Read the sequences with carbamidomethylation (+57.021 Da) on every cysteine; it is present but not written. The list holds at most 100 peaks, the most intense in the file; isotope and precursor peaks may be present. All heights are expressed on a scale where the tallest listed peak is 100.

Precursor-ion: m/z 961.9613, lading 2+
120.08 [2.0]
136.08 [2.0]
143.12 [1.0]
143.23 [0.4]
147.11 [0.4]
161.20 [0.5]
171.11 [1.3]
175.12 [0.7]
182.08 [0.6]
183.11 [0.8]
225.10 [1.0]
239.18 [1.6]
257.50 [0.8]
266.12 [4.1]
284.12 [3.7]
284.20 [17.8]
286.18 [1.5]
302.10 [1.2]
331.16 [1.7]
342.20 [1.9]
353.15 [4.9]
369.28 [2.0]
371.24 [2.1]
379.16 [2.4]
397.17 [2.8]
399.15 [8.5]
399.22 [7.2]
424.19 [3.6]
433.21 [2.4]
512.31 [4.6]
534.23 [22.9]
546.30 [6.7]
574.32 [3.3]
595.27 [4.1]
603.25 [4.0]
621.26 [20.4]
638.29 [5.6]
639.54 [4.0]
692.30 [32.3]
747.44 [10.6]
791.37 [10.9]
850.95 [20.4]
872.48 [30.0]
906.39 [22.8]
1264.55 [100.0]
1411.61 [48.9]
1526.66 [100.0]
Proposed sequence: LGILDFTEQDVASHQSY [99%]
PTMs: none | Formula: C85H127N21O30 | Monoisotopic mass: 1921.9058 Da | Precursor mass error: +1.2 ppm | Bonds covered: 12 of 16 | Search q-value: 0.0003 | Protein match: Hematopoietic progenitor cell antigen CD34 (CD34, P28906) | Protein positions: 270-286 | Species: Homo sapiens | Cleavage: one end was not made by the enzyme | Order taken from the database: L1-G2, T7-Q9, Q15-S16
Peak labels: F immonium (120.08), Y immonium (136.08), a(2) (143.12), b(2) (171.11), y(1) (182.08), SH internal (225.10), HQ internal (266.12), b(3) (284.20), ILD internal (342.20), y(3)-H2O (379.16), y(3) (397.17), GILD internal (399.22), ASHQ internal (424.19), b(5) (512.31), y(4) (534.23), y(5)-H2O (603.25), y(5) (621.26), y(6) (692.30), y(7) (791.37), y(8) (906.39), y(11) (1264.55), y(12) (1411.61), y(13) (1526.66)

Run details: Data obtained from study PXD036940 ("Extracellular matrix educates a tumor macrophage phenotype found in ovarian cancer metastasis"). Taxonomy: Homo sapiens. Sample details: clinical group: ovarian cancer metastasis; extract: ECM enrichment, urea solubilization, trypsin digest. Digestion: trypsin. Mass spectrometer: Q Exactive.